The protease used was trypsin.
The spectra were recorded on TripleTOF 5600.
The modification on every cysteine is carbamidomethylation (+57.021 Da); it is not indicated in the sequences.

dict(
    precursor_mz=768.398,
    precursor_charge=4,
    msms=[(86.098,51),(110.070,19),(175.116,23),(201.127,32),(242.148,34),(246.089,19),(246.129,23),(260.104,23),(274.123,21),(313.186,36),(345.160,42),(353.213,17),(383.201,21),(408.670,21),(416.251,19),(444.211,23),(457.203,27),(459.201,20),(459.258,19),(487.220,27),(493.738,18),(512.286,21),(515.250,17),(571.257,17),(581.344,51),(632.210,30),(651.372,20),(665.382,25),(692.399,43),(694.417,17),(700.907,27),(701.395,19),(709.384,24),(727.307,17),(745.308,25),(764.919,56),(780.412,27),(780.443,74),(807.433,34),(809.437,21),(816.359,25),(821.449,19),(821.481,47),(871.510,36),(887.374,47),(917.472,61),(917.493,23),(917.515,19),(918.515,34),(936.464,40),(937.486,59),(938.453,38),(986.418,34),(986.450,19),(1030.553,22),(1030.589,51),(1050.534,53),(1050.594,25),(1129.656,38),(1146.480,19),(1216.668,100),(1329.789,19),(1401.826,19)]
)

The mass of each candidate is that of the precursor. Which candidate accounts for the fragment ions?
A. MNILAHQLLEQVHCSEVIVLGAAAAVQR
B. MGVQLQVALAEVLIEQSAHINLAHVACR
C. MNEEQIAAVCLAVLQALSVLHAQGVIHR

Answer C: MNEEQIAAVCLAVLQALSVLHAQGVIHR. Count of matched b and y ions: 3 for A, 2 for B and 17 for C.

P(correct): 99%
Fragment assignments:
175.116 → y1
581.344 → y5
780.443 → y7
917.515 → y8
459.258 → y8^2
1030.589 → y9
1129.656 → y10
1216.668 → y11
1329.789 → y12
665.382 → y12^2
700.907 → y13^2
764.919 → y14^2
821.481 → y15^2
246.089 → b2
745.308 → b6
816.359 → b7
887.374 → b8
986.450 → b9
1146.480 → b10
692.399 → y13-NH3^2
727.307 → b6-H2O
242.148 → internal AAV
313.186 → internal QIA
86.098 → imm. L/I
110.070 → imm. H